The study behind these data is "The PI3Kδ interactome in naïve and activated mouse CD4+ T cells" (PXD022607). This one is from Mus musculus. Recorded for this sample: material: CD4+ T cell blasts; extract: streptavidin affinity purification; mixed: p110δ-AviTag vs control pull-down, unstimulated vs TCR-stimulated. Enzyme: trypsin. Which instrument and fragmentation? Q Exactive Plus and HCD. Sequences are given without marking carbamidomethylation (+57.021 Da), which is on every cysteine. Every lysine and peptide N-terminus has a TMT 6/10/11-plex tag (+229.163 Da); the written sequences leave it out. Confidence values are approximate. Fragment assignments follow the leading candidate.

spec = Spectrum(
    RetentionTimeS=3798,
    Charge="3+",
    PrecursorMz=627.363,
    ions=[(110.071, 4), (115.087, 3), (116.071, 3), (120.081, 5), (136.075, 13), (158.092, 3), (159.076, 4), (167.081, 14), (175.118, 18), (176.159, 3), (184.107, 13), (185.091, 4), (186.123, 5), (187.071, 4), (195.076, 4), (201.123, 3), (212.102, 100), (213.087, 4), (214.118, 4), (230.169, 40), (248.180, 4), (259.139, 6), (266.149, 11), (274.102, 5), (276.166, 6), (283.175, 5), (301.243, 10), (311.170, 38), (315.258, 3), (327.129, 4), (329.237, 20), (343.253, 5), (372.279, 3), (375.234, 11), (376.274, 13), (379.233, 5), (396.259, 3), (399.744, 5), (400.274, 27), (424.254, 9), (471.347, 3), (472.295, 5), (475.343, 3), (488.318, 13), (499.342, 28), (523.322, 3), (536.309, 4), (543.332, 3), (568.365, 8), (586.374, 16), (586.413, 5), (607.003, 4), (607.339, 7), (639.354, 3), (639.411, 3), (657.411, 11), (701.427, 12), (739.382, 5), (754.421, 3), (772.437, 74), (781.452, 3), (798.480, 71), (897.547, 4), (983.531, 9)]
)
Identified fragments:
158.092 y1-NH3
159.076 internal SA
175.118 y1
184.107 internal PN-CO
185.091 internal DP-CO
186.123 internal NV-CO
187.071 internal AD
201.123 internal VT
212.102 internal PN
213.087 internal DP
214.118 internal NV
230.169 tag ion
259.139 y2-NH3
274.102 internal SAD
276.166 y2
301.243 a1
311.170 internal PNV
327.129 internal DPN
329.237 b1
372.279 a2
375.234 y3
399.744 y7++
400.274 b2
424.254 internal PNVI
471.347 a3
488.318 y4
499.342 b3
523.322 internal PNVIV
568.365 b4-H2O
586.374 b4
657.411 b5
701.427 y6
754.421 b6-H2O
772.437 b6
781.452 y7-NH3
798.480 y7
897.547 y8
983.531 b8
Best candidate: VAVSADPNVPNVIVTR
Confidence: 0.99
PTMs: only the fixed ones
Molecular formula: C80[13C]4H143N22[15N]O25
Calculated mass: 1879.0730 Da
Explained intensity: 81%
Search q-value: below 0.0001
From protein: Rho GDP-dissociation inhibitor 1 (Arhgdia, Q99PT1)
Protein's organism: Mus musculus
Neutral mass: 1879.067 Da
Residues whose order the peaks leave open: P7-N8, N11-V12